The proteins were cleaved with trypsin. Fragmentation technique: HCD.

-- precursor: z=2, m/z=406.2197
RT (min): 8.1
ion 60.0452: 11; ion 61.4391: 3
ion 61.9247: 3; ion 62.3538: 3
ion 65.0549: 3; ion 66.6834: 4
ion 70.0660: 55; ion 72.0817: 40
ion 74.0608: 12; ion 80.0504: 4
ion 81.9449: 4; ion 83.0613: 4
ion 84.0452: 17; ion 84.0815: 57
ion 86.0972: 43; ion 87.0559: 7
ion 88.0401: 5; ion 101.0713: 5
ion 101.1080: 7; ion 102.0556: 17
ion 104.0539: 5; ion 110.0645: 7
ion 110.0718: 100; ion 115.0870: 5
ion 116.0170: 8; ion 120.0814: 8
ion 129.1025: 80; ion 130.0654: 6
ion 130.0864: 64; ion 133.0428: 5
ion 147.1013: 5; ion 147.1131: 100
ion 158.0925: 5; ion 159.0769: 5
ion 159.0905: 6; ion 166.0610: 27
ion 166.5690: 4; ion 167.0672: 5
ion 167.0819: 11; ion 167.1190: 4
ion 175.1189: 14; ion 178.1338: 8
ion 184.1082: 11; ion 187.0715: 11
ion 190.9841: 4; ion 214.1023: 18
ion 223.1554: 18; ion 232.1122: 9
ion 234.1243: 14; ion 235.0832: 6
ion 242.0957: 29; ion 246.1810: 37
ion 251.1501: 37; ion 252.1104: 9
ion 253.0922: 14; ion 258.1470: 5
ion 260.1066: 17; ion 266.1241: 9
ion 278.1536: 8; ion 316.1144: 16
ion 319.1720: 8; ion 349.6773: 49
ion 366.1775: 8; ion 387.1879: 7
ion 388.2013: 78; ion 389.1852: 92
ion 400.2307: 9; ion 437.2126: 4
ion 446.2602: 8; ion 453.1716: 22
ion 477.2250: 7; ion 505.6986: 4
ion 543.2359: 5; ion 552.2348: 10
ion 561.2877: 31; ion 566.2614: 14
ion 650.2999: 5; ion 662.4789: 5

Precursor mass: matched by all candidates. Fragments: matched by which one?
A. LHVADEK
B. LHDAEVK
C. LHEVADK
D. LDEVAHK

LHDAEVK, labeled B. How many b and y ions does each candidate match? 4 for A, 9 for B, 4 for C and 2 for D.

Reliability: 98%
Labelled peaks: y1 +K = 147.11; y2 +V = 246.18; y4 +AE = 446.26; y5 +D = 561.29; y6++ +H = 349.68; b2 +LH = 251.15; b3 +D = 366.18; b4 +A = 437.21; b5 +E = 566.26; y1-H2O = 129.10; y1-NH3 = 130.09; a2 = 223.16; internal DAE = 316.11; internal HDAE = 453.17; Imm-V = 72.08; Imm-E-H2O = 84.05; Imm-K-NH3 = 84.08; Imm-L/I = 86.10; Imm-D = 88.04; Imm-K = 101.11; Imm-E = 102.06; Imm-H = 110.07